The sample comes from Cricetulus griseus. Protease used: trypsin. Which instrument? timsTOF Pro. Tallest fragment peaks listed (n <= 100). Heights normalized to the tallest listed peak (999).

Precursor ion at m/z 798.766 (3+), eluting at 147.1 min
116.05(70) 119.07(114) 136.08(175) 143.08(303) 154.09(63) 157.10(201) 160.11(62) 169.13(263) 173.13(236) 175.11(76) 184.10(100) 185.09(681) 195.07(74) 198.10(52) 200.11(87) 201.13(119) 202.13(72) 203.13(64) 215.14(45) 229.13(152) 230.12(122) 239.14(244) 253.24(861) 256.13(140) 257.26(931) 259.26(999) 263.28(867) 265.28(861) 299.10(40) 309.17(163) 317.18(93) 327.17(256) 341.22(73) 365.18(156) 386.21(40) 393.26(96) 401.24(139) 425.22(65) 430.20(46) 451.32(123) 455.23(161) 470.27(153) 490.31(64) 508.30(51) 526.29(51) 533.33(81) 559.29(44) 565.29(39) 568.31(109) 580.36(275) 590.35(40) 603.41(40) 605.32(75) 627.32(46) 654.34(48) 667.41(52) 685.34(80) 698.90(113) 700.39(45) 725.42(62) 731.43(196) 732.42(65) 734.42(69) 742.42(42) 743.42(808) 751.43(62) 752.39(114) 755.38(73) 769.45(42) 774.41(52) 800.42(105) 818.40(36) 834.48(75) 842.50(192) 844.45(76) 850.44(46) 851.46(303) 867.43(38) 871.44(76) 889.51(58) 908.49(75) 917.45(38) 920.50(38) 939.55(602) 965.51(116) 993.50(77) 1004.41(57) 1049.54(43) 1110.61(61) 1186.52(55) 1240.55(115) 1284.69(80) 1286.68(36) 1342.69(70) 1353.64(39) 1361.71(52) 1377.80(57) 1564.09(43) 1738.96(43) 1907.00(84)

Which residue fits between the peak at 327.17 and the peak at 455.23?
The peaks are 128.06 apart, matching glutamine (Q) with residue mass 128.06.

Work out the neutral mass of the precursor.
(m/z − 1.00728) × 3 = 2393.276 Da.

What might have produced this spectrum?
(ac)-AAAAQLSLTQLSSGNPVYEK(tmtpro), 99%

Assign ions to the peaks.
136.08 imm Y
157.10 a2
185.09 b2
256.13 b3
327.17 b4
451.32 y1
455.23 b5
470.27 y5^2
568.31 b6
580.36 y2
725.42 y3-18
743.42 y3
842.50 y4
851.46 b9-18
939.55 y5
1110.61 b11
1284.69 b13

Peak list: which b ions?
b2, b3, b4, b5, b6, b11 and b13.